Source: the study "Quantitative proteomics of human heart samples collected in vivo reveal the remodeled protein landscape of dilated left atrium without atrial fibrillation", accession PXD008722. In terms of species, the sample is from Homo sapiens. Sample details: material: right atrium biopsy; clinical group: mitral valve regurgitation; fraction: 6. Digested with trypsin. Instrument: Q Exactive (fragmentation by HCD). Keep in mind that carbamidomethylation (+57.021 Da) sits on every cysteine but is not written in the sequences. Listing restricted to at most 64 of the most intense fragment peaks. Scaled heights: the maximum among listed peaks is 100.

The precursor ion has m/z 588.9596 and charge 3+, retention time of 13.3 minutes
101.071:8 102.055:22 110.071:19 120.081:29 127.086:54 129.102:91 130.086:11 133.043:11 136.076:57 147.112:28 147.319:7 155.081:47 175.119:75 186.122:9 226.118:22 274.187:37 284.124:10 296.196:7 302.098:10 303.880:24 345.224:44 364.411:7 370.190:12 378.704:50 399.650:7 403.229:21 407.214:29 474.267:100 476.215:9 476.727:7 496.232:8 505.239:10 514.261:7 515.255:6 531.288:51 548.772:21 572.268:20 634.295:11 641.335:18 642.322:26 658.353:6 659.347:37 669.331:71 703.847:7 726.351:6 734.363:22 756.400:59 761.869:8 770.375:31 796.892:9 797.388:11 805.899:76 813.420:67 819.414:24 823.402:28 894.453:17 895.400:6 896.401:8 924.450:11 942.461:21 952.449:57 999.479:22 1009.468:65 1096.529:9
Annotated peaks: 175.12 = y1+ +R, 274.19 = y2+ +V, 403.23 = y3+ +E, 531.29 = y4+ +Q, 659.35 = y5+ +Q, 756.40 = y6+ +P, 378.70 = y6++, 813.42 = y7+ +G, 407.21 = y7++, 942.46 = y8+ +E, 999.48 = y9+ +G, 1096.53 = y10+ +P, 548.77 = y10++, 770.38 = y14++, 805.90 = y15++ +A, 155.08 = b2+ +GP, 226.12 = b3+ +A, 669.33 = b7+, 823.40 = b9+ +PG, 952.45 = b10+ +E, 476.73 = b10++, 1009.47 = b11+ +G, 505.24 = b11++, 514.26 = y4-NH3+, 641.34 = y5-H2O+, 642.32 = y5-NH3+, 370.19 = y6-NH3++, 924.45 = y8-H2O+, 761.87 = y14-NH3++, 796.89 = y15-H2O++, 797.39 = y15-NH3++, 496.23 = b11-H2O++, 127.09 = a2+, 284.12 = int(EPG), 101.07 = immonium Q, 102.06 = immonium E
Rank 1: GPAGRTEPGEGPQQEVR (confidence 99%)
Modified residues: none
Explained intensity: 65%
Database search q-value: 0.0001
Organism: Homo sapiens
Precursor neutral mass: 1763.857 Da
Residues whose order the peaks leave open: G1-P2, G4-E7